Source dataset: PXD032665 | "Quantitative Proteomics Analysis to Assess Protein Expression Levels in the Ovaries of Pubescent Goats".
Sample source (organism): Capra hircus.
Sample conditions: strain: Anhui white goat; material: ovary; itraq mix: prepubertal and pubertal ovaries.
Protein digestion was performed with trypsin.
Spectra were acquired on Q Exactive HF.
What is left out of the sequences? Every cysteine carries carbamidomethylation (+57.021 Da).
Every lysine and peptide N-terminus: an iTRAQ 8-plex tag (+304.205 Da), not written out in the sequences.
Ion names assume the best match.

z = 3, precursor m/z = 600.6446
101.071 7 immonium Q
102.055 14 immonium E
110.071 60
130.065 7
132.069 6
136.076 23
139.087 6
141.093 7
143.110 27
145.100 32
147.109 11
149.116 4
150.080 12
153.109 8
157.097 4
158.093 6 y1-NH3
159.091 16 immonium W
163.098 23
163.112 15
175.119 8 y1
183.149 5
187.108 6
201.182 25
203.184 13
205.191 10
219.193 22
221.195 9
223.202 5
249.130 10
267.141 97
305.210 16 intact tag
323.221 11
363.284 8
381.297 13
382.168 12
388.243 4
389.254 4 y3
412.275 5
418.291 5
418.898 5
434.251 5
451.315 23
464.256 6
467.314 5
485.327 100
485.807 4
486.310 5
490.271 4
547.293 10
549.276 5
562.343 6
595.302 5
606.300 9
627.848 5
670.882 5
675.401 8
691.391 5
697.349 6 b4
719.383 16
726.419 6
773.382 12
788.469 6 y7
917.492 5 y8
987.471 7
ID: SM[+15.9949]SAWEAQTVTLR
How sure: 90%
Other contenders: n/a
PTMs: oxidation on M2
Molecular formula: C70[13C]7H126N21[15N]O25S
Monoisotopic mass: 1798.9190 Da
Cleavages seen: 5 of 12
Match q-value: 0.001
Precursor neutral mass: 1798.912 Da
Order not fixed by the main ion series: S1-A4, A7-V10, T11-L12